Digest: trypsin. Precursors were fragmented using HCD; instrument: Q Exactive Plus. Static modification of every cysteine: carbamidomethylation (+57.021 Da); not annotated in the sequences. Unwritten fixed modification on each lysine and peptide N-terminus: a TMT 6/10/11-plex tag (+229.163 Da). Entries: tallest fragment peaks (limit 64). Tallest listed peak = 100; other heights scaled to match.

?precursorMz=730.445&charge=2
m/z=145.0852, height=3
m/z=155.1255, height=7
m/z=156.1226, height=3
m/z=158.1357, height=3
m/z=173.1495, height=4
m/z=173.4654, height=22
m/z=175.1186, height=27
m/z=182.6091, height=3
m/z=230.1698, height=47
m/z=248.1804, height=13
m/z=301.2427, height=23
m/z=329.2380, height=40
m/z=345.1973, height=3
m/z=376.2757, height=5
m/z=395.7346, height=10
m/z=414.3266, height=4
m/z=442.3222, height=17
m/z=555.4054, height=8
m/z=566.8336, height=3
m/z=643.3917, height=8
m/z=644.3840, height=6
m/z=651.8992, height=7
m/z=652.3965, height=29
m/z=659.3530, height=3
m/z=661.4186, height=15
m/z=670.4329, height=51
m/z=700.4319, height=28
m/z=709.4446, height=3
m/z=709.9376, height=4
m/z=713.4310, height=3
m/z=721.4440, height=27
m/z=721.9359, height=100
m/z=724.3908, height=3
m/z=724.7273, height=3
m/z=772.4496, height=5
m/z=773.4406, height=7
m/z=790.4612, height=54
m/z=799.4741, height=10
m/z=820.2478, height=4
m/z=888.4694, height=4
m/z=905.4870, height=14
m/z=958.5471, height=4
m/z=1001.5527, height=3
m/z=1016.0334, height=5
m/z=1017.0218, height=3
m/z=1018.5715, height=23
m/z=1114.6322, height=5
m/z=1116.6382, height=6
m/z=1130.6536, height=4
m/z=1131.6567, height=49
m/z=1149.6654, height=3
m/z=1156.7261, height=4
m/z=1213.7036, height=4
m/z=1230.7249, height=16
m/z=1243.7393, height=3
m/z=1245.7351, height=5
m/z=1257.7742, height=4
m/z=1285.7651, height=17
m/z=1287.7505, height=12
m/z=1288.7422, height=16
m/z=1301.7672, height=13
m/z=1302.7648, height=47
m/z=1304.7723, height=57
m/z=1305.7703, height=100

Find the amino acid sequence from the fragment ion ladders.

The precursor has m/z 730.445 and charge 2+, which gives a neutral mass of 1458.875 Da.

Here is the y series, read from the C-terminus and starting from water plus a proton (19.018):
y1 175.1186: +156.1008 = R
y3 661.4186: +486.3000 = tentatively E + K(+229.16), order unknown
y4 790.4612: +129.0426 = E
y5 905.4870: +115.0258 = D
y6 1018.5715: +113.0845 = L/I
y7 1131.6567: +113.0852 = L/I
Gap between the last y ion and the whole peptide (MH+): 328.23 = V with the terminal +229.16

Series: b; read from: N-terminus; start: a proton (1.007):
b1 329.2380: +328.2307 = V with the terminal +229.16
b2 442.3222: +113.0842 = L/I
b3 555.4054: +113.0832 = L/I
b4 670.4329: +115.0275 = D
b5 799.4741: +129.0412 = E
b6 1156.7261: +357.2520 = K(+229.16)
b7 1285.7651: +129.0390 = E
The whole peptide (MH+ - H2O) lies 156.11 above the last b ion, matching R

It matches VILDEKER, which is 1458.881 Da by calculation. The steps do not tell L from I, so the letters chosen there are not shown by the ladders.

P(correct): 0.99
Annotation: 721.94 = p-NH3++; 790.46 = y4; 670.43 = b4; 1131.66 = y7; 230.17 = whole tag; 329.24 = b1; 175.12 = y1; 721.44 = p-H2O++; 1018.57 = y6; 301.24 = a1; 442.32 = b2; 1285.77 = b7; 661.42 = y3; 905.49 = y5; 799.47 = b5; 395.73 = y4++; 643.39 = b7++; 555.41 = b3; 773.44 = y4-NH3; 1114.63 = y7-NH3; 772.45 = y4-H2O; 888.47 = y5-NH3; 414.33 = a2; 1257.77 = a7; 1156.73 = b6; 1001.55 = y6-NH3